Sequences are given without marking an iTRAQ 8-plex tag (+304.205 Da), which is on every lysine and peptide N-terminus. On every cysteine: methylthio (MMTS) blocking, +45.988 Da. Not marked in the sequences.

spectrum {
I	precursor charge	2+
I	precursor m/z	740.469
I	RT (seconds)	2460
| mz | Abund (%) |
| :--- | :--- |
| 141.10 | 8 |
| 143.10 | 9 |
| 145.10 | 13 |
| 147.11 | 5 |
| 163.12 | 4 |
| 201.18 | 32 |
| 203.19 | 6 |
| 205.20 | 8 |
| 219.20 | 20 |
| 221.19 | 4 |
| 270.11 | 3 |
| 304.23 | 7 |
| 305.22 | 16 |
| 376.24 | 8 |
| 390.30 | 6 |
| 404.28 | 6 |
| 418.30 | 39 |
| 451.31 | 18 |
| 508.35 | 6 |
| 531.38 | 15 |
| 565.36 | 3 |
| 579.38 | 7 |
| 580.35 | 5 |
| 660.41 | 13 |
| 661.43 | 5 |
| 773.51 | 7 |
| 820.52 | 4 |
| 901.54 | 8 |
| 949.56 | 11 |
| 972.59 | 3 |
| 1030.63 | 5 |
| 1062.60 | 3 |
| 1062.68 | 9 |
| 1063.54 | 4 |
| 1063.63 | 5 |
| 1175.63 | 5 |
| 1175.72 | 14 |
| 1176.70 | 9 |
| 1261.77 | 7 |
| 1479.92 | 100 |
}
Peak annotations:
- b1, 418.30
- y1, 451.31
- cleaved tag, 305.22
- b2, 531.38
- y6, 949.56
- y3, 579.38
- b4, 773.51
- a1, 390.30
- y2, 508.35
- y5, 820.52
- b6, 972.59
Best candidate: LIELQAGK (almost certain, 99%)
Matched intensity: 29%
Bond coverage: 7 of 7
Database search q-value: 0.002
Source protein: Glucosidase 2 subunit beta (PRKCSH, P14314)
Location: 159-166
Protein's organism: Homo sapiens

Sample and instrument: The analysed material came from Homo sapiens. Sample details: strain: Calu-3; material: cells. The sample was digested using trypsin. Spectrometer: TripleTOF 5600.